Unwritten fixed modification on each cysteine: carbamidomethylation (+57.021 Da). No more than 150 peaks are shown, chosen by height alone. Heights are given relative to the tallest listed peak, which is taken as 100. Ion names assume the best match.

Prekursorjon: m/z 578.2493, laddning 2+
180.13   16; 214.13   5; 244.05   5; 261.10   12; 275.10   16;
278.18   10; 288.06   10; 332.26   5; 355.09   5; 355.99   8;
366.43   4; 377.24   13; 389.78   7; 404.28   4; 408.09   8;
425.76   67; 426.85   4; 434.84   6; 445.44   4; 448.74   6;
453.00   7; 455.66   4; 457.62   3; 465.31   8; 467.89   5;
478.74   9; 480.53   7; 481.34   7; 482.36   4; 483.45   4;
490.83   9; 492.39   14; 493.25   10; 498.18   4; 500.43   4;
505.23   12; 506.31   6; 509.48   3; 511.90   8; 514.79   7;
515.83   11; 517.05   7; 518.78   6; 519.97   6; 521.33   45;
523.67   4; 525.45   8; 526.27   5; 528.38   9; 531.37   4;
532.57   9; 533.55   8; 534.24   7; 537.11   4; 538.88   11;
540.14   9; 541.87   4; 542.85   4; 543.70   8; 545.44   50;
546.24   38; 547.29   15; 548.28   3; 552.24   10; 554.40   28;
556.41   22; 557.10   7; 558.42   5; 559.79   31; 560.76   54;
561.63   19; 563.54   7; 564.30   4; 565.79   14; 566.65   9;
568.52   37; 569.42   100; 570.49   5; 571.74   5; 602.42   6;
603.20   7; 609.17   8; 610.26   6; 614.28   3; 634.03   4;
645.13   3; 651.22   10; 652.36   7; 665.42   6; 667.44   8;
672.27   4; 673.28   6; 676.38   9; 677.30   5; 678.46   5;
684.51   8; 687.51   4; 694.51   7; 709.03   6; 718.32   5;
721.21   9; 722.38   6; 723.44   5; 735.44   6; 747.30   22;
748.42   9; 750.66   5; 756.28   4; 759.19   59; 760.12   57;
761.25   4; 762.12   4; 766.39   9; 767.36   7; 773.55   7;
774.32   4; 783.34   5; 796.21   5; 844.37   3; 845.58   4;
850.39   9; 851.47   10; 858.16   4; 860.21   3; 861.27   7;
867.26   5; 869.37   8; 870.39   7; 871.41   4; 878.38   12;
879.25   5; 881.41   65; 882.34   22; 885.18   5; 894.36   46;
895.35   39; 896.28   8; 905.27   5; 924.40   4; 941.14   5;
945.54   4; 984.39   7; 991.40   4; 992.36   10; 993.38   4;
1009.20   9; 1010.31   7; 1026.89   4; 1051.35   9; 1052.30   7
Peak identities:
  278.18 y2 +MK
  377.24 y3 +V
  505.23 y4 +Q
  766.39 y6 +NF
  881.41 y7 +D
  521.33 y8(2+) +C
  275.10 b2 +NC
  651.22 b5 +DNF
  878.38 b7 +QV
  261.10 y2-NH3
  991.40 b8-H2O
  992.36 b8-NH3
  569.42 p-H2O(2+)
  879.25 b7 M+1
  882.34 y7 M+1
  993.38 b8-NH3 M+1
Sequence: NCDNFQVMK
Assignment confidence: near certain, 99%
Also possible: none in contention
Modified residues: only the fixed ones
Calculated mass: 1154.4849 Da
Backbone bonds with an ion: 6 of 8
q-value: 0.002
Neutral mass: 1154.484 Da
Stretches of unproven order: N4-F5, M8-K9

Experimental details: The sample was obtained from Ceratopteris richardii. The sample: run type: fraction series; material: frond extract; extract: native extract, size exclusion chromatography. The enzyme used for digestion was trypsin. The instrument was Orbitrap Fusion. Expect fragment mass errors of up to 0.5 m/z.